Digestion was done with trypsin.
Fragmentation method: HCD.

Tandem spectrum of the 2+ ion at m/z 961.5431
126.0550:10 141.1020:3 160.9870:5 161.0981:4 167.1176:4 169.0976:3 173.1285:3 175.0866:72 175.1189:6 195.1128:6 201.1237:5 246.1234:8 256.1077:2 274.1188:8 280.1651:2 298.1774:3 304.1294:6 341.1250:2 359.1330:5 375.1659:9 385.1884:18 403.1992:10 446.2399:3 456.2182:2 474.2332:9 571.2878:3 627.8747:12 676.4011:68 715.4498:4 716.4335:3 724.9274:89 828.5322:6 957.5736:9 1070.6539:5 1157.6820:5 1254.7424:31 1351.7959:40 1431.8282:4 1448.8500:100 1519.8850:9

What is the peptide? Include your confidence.
VTW(ox)APPPSIELTNLLVR, probability 0.90

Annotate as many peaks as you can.
141.1020 [internal-AP-CO], 167.1176 [internal-PP-CO], 169.0976 [internal-AP], 173.1285 [a2], 175.1189 [y1], 195.1128 [internal-PP], 201.1237 [b2], 246.1234 [internal-W(ox)A-CO], 274.1188 [internal-W(ox)A], 280.1651 [internal-PSI-H2O], 298.1774 [internal-PSI], 304.1294 [internal-TW(ox)], 375.1659 [internal-TW(ox)A], 385.1884 [b3-H2O], 403.1992 [b3], 446.2399 [a4], 474.2332 [b4], 571.2878 [b5], 627.8747 [y11++], 676.4011 [y12++], 715.4498 [y6], 724.9274 [y13++], 828.5322 [y7], 957.5736 [y8], 1070.6539 [y9], 1157.6820 [y10], 1254.7424 [y11], 1351.7959 [y12], 1431.8282 [y13-NH3], 1448.8500 [y13], 1519.8850 [y14]

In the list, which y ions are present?
y1, y6, y7, y8, y9, y10, y11, y12, y13 and y14.

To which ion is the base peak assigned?
That peak, m/z 1448.8500, is y13: the last 13 residues (PPPSIELTNLLVR), charge 1+.

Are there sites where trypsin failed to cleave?
Missed cleavages: none.